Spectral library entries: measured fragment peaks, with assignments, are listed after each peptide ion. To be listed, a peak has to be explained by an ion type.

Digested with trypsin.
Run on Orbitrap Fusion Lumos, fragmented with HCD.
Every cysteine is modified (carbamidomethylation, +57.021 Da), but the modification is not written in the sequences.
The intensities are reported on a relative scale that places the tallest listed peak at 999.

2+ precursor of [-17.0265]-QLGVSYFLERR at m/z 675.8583
120.080	386	immonium F
136.075	263	immonium Y
175.118	611	y1
313.208	121	y2-H2O
314.192	131	y2-NH3
331.218	607	y2
353.217	670	a4
381.212	499	b4
442.241	186	y6(2+)
443.234	197	y3-NH3
450.233	364	b5-H2O
460.263	175	y3
468.243	477	b5
556.318	338	y4-NH3
613.296	250	b6-H2O
620.339	198	y10(2+)
666.853	343	precursor-H2O(2+)
703.385	599	y5-NH3
778.372	151	b7
866.447	448	y6-NH3
953.479	999	y7-NH3
970.507	170	y7
1176.600	258	b10
Match probability: 99%

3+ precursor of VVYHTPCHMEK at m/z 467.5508
129.101	178	y1-H2O
130.085	109	y1-NH3
136.075	325	immonium Y
147.112	130	y1
171.148	765	a2
199.142	175	b2
239.112	294	int HT
258.143	161	y2-H2O
269.105	68	int HM
273.133	165	int YH-CO
276.155	106	y2
301.128	999	int YH
395.147	150	int PCH
400.196	142	int VYH
401.170	95	y6(2+)
402.175	255	int YHT
407.193	170	y3
501.242	86	int VYHT
511.218	440	y8-H2O(2+)
520.222	223	y8(2+)
526.187	87	int PCHM
544.252	302	y4
592.748	205	y9-H2O(2+)
651.286	85	y10(2+)
655.226	111	int PCHME
704.282	178	y5
801.332	860	y6
884.368	119	y7-H2O
902.380	551	y7
1039.430	68	y8
Match probability: 99%

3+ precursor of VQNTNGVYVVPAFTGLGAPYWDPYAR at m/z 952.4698
169.096	63	int PA
175.118	58	y1
228.133	61	b2
233.127	94	int PY-CO
261.122	52	int PY
316.164	86	int PAF
417.212	51	int PAFT
474.231	48	int PAFTG
489.244	53	y4-NH3
506.269	816	y4
534.248	107	y8(2+)
562.227	58	int PYWD
587.316	38	int PAFTGL
597.261	57	b6-NH3
621.295	67	y5
695.341	34	b7-H2O
696.328	111	b7-NH3
713.355	64	b7
807.375	139	y6
848.424	27	a8
859.392	62	b8-NH3
876.416	64	b8
957.473	36	b9-H2O
958.461	91	b9-NH3
970.436	89	y7
975.483	137	b9
1056.545	35	b10-H2O
1057.528	91	b10-NH3
1067.488	999	y8
1074.551	136	b10
1138.524	149	y9
1195.546	434	y10
1242.640	29	b12
1308.628	61	y11
1365.652	109	y12
1466.696	57	y13
1781.848	84	y16
Match probability: 98%

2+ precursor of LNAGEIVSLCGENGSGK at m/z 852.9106
147.112	113	y1
211.106	70	b2-NH3
228.133	303	b2
243.133	63	int EI
258.107	84	int AGE
299.170	74	b3
339.164	71	b4-NH3
348.187	65	y4
372.149	160	int NAGE
462.228	153	y5
468.206	234	b5-NH3
485.233	231	b5
581.288	83	b6-NH3
631.270	71	y7-NH3
648.291	205	y7
791.296	99	y8-NH3
808.322	326	y8
843.907	108	precursor-H2O(2+)
921.401	214	y9
991.411	124	y10-NH3
1008.433	999	y10
1107.502	650	y11
1220.583	356	y12
1349.626	106	y13
1406.653	157	y14
Match probability: 99%

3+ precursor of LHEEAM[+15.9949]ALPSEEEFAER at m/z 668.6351
157.096	19	int PS-CO
167.081	10	int PS-H2O
175.117	45	y1
185.091	21	int PS
251.148	30	b2
290.638	18	b5(2+)
296.123	12	int PSE-H2O
304.160	20	y2
314.133	21	int PSE
355.150	16	b6-H2O(2+)
364.155	187	b6(2+)
375.195	25	y3
380.190	29	b3
399.674	67	b7(2+)
443.174	10	int PSEE
509.234	39	b4
522.264	82	y4
538.235	20	y9-H2O(2+)
547.240	177	y9(2+)
572.218	18	int PSEEE
580.269	173	b5
651.306	79	y5
663.304	20	b6-CH4SO
727.303	228	b6
734.342	64	b7-CH4SO
762.336	18	y6-H2O
770.346	61	a7
780.345	93	y6
798.340	462	b7
847.424	25	b8-CH4SO
883.427	20	a8
891.372	13	y7-H2O
909.390	91	y7
911.421	114	b8
978.409	13	y8-H2O
996.421	190	y8
1075.463	80	y9-H2O
1093.473	999	y9
Match probability: 99%

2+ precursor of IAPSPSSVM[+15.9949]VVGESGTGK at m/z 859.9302
157.096	97	int VG
157.133	45	a2
185.091	251	int PS
185.127	81	b2
353.182	55	int APSP
362.201	67	y4
449.232	143	y5
518.224	66	int PSSVM[+15.9949]
578.279	45	y6
617.291	90	y7-H2O
635.296	382	y7
643.829	145	y14-CH4SO(2+)
666.821	84	y14-H2O(2+)
675.828	999	y14(2+)
710.340	71	y15-H2O(2+)
716.357	87	y8-H2O
719.343	129	y15(2+)
734.365	291	y8
735.873	140	y16-CH4SO(2+)
758.863	81	y16-H2O(2+)
767.870	563	y16(2+)
803.390	172	y17(2+)
833.431	163	y9
916.465	116	y10-CH4SO
980.464	267	y10
1079.532	118	y11
1166.561	165	y12
1253.596	124	y13
1286.648	153	y14-CH4SO
1350.648	370	y14
1373.680	71	y15-CH4SO
1437.678	147	y15
1470.741	56	y16-CH4SO
1534.727	90	y16
Match probability: 99%